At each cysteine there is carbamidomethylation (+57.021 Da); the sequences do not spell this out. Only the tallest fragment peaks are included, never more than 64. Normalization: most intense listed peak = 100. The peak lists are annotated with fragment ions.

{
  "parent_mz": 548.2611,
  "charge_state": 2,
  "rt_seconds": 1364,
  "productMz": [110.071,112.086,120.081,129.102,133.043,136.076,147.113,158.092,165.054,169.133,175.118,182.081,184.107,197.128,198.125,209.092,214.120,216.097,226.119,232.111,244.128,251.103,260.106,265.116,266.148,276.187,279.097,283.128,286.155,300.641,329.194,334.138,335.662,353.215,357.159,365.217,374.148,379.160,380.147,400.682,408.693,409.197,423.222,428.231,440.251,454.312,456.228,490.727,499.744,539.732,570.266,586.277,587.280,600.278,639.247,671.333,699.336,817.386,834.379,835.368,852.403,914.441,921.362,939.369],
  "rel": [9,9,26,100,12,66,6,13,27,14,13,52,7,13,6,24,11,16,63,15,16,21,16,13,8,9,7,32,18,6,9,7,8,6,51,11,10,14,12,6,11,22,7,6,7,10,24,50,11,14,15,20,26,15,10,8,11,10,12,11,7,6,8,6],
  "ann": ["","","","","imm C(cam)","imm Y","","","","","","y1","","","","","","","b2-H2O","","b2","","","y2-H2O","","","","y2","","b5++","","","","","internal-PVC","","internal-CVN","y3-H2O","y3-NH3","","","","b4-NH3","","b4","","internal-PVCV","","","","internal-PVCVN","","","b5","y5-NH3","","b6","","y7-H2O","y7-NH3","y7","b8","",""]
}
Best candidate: DKPVCVNTY (confidence 99%)
Modifications: only the fixed ones | Calculated mass: 1094.5066 Da | Bond coverage: 6 of 8 | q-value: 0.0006 | Source protein: Cartilage acidic protein 1 (CRTAC1, Q9NQ79) | Neutral mass: 1094.508 Da | Specificity: one end was not made by the enzyme | Order not fixed by the main ion series: D1-K2, P3-V4

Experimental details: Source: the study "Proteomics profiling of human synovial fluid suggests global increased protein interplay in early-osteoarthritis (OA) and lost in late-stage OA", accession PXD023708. The sample was sourced from Homo sapiens. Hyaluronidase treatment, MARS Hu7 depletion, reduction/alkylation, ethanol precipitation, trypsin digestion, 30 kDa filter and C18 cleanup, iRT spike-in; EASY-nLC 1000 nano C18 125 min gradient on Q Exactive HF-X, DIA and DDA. Experimental condition: material: synovial fluid; clinical group: knee osteoarthritis. Enzyme used for proteolysis: trypsin. Instrument: Q Exactive HF-X (fragmentation by HCD).